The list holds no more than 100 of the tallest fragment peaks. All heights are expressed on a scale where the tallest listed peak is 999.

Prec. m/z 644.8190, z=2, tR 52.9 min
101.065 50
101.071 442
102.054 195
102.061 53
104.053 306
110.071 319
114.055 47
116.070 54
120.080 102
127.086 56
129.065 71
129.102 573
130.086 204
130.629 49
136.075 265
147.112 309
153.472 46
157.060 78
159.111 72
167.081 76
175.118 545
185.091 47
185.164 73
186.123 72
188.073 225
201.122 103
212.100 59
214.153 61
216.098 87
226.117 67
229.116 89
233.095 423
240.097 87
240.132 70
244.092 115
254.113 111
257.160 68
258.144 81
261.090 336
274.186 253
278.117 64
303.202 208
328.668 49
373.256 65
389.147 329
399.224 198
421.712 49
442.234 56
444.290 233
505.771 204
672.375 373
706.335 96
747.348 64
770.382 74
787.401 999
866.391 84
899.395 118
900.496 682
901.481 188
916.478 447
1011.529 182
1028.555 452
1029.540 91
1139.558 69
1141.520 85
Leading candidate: MEQLDNNAVVR
Chance of being right: 50%
Alternatives: MEQIDNNAVVR [50%]
Peak identities, assuming the first: immonium Q = 101.071, immonium E = 102.054, immonium M = 104.053, y1 = 175.118, int. LD-CO = 201.122, int. LD = 229.116, a2 = 233.095, y2-NH3 = 257.160, b2 = 261.090, y2 = 274.186, y3 = 373.256, b3 = 389.147, y8-NH3++ = 442.234, y4 = 444.290, y9-H2O++ = 505.771, y6 = 672.375, y7-NH3 = 770.382, y7 = 787.401

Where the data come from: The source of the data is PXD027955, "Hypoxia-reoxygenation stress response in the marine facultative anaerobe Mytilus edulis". Sample organism: Mytilus edulis. Conditions of this sample: material: digestive gland mitochondria; extract: phosphoprotein enrichment; treatment: normoxic control. The digestion used trypsin. MS instrument: Q Exactive.